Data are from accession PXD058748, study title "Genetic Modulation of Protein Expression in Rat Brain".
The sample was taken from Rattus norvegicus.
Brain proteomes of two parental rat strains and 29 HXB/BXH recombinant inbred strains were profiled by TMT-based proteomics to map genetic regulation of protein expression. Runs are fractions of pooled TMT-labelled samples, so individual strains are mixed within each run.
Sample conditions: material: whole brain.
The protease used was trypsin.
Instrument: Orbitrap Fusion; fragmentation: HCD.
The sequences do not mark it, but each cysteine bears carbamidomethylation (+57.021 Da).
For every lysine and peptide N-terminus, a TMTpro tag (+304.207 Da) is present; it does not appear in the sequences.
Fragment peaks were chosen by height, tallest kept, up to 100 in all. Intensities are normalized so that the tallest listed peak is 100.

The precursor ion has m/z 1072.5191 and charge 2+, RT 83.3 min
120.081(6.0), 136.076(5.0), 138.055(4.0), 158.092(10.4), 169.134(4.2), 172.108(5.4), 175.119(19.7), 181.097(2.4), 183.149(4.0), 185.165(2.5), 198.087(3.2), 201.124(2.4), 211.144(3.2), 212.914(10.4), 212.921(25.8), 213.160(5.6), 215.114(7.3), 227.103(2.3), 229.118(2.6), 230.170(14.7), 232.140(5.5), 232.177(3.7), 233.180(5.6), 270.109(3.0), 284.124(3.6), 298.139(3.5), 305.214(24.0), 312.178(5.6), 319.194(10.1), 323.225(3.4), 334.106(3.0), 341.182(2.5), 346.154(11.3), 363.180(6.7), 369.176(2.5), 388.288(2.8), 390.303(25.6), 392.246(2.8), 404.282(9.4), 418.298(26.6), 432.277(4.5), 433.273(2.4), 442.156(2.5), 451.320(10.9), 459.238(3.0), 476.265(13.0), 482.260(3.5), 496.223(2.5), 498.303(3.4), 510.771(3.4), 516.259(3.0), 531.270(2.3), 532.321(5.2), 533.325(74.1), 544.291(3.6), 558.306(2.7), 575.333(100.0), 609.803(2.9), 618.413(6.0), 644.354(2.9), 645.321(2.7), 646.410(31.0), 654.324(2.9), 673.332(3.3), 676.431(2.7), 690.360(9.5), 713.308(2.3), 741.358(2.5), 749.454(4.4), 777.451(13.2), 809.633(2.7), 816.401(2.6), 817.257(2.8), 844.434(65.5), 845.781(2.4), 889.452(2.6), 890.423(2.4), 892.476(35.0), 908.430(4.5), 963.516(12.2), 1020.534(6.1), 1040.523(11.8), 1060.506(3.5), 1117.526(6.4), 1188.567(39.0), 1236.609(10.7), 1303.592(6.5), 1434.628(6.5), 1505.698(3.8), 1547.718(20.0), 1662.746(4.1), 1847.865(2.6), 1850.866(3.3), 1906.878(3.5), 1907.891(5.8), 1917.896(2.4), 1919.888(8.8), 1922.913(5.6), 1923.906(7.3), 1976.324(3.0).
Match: LDLMDAGTDAM(+15.99)DVLMGR
Confidence: 99%
Mods: oxidation on M11; Chemical formula: C82[13C]7H151N21[15N]2O31S3; Bonds covered: 14 of 16; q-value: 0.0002; Source protein: Dynamin-1-like protein (Dnm1l, O35303); Protein's organism: Rattus norvegicus
Peaks accounted for:
- 175.119: y1
- 232.140: y2
- 363.180: y3
- 476.265: y4
- 575.333: y5
- 690.360: y6
- 908.430: y8
- 418.298: b1
- 533.325: b2
- 646.410: b3
- 777.451: b4
- 892.476: b5
- 963.516: b6
- 1020.534: b7
- 1236.609: b9
- 158.092: y1-NH3
- 215.114: y2-NH3
- 346.154: y3-NH3
- 459.238: y4-NH3
- 558.306: y5-NH3
- 673.332: y6-NH3
- 844.434: y8-CH4SO
- 890.423: y8-H2O
- 1060.506: y10-CH4SO
- 1117.526: y11-CH4SO
- 1188.567: y12-CH4SO
- 1303.592: y13-CH4SO
- 1434.628: y14-CH4SO
- 1547.718: y15-CH4SO
- 1662.746: y16-CH4SO
- 390.303: a1
- 618.413: a3
- 749.454: a4
- 1040.523: precursor-CH4SO 2+
- 185.165: int(VL-CO)
- 201.124: int(DL-CO)
- 213.160: int(VL)
- 229.118: int(DL)
- 334.106: int(DAM(+15.99))
- 305.214: intact tag